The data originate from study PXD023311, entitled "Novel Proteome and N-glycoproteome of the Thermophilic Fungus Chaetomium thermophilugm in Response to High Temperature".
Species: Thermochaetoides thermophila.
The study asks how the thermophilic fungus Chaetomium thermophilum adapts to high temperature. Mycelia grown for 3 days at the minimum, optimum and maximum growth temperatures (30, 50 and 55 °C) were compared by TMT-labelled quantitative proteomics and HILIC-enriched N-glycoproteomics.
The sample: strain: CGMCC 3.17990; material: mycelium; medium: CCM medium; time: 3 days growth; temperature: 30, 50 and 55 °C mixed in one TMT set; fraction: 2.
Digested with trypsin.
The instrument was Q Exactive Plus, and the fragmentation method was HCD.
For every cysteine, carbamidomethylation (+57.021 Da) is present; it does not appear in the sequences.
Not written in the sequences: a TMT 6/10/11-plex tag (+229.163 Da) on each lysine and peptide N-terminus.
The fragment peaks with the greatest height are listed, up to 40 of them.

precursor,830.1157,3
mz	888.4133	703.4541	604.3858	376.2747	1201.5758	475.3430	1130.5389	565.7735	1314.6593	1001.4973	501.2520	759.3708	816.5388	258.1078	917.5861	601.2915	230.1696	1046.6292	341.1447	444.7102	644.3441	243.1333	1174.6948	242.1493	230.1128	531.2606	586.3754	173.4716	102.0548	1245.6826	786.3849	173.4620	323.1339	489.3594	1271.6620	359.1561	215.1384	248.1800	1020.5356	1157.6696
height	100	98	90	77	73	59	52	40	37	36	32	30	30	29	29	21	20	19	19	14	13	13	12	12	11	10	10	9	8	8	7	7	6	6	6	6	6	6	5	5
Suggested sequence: GEDLDELEALQETLVEVK
Confidence in the match: 99%
Chemical formula: C103[13C]8H184N22[15N]2O39
Precursor error: -4.4 ppm
Cleavages seen: 15 of 17
Protein match: Structural maintenance of chromosomes protein (CTHT_0066330, G0SGH3)
Location: 900-917
Species: Chaetomium thermophilum
Measured neutral mass: 2487.325 Da
Residues whose order the peaks leave open: G1-D3
Assignments:
  102.0548 imm(E)
  215.1384 internal TL
  230.1128 internal QE-CO
  230.1696 tag ion
  242.1493 internal LQ
  243.1333 internal EL
  258.1078 internal QE
  341.1447 internal QET-H2O
  359.1561 internal QET
  376.2747 y1
  475.3430 y2
  531.2606 b3
  586.3754 y3-H2O
  604.3858 y3
  644.3441 b4
  703.4541 y4
  759.3708 b5
  816.5388 y5
  888.4133 b6
  917.5861 y6
  1001.4973 b7
  1046.6292 y7
  1130.5389 b8
  1157.6696 y8-NH3
  1174.6948 y8
  1201.5758 b9
  1314.6593 b10